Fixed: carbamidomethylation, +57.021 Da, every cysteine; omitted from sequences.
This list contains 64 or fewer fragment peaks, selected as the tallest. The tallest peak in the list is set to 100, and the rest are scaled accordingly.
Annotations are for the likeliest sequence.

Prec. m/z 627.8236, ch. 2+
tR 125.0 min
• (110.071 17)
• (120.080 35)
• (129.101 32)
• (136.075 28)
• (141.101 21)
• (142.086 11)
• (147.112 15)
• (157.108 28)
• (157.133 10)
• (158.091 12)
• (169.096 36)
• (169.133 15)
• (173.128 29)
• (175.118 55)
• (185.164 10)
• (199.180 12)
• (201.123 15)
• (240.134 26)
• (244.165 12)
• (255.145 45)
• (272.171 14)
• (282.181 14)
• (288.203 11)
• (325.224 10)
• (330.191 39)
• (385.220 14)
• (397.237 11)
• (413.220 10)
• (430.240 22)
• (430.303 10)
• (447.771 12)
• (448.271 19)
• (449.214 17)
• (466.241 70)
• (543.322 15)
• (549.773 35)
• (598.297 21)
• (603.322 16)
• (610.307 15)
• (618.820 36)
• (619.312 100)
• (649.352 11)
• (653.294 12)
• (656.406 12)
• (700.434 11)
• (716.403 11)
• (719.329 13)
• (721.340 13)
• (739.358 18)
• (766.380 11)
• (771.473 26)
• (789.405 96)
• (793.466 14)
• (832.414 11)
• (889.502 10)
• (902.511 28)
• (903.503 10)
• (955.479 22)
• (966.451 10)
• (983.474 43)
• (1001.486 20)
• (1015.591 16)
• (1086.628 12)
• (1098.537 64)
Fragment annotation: y1 = 175.118; y2 = 272.171; y5 = 603.322; y6 = 789.405; y8 = 1001.486; y9 = 1098.537; y9++ = 549.773; b4 = 466.241; b6 = 739.358; b8 = 983.474; y1-H2O = 157.108; y1-NH3 = 158.091; y2-NH3 = 255.145; b4-NH3 = 449.214; b6-H2O = 721.340; b8-NH3 = 966.451; a8 = 955.479; parent-H2O++ = 618.820; parent-NH3++ = 619.312; imm(F) = 120.080
Top candidate: RPPDWSPFPR (confidence 99%)
Formula: C59H83N17O14; Monoisotopic mass: 1253.6305 Da; Bond coverage: 7 of 9; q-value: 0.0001; Protein's organism: Mycobacterium tuberculosis; Precursor neutral mass: 1253.633 Da; Stretches of unproven order: P3-D4, P7-F8
Further peaks fit a co-eluting peptide: YGAGLHLIPTGR/2 at m/z 627.85, with y4 = 430.240; y5 = 543.322; y6 = 656.406; y7 = 793.466

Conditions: Species: Mycobacterium tuberculosis H37Rv. Proteins were digested with trypsin. Which instrument? Orbitrap Eclipse.